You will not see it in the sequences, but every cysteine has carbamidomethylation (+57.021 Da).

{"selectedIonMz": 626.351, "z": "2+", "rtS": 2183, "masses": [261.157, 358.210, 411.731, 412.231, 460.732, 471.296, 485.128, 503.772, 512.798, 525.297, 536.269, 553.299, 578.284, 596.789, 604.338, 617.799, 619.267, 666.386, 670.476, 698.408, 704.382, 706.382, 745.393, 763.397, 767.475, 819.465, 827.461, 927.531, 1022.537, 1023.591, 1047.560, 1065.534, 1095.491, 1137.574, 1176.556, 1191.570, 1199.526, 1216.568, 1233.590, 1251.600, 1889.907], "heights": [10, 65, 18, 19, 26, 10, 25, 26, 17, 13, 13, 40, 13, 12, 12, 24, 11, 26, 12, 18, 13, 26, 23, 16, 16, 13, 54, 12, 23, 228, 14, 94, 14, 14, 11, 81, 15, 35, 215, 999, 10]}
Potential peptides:
1. EVPVENLIPNK (confidence 0.99)
Modified residues: none; Elemental formula: C56H94N14O18; Explained intensity: 17%; Bonds covered: 5 of 10; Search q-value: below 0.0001
Marked peaks: y(9) at 1023.591, y(3) at 358.210, y(7) at 827.461, b(7)-H2O at 763.397, b(5)-H2O at 536.269, y(4) at 471.296, y(2) at 261.157

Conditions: The sample was prepared from Flavobacterium johnsoniae. Protease used: trypsin. What were the spectra measured on? timsTOF Pro.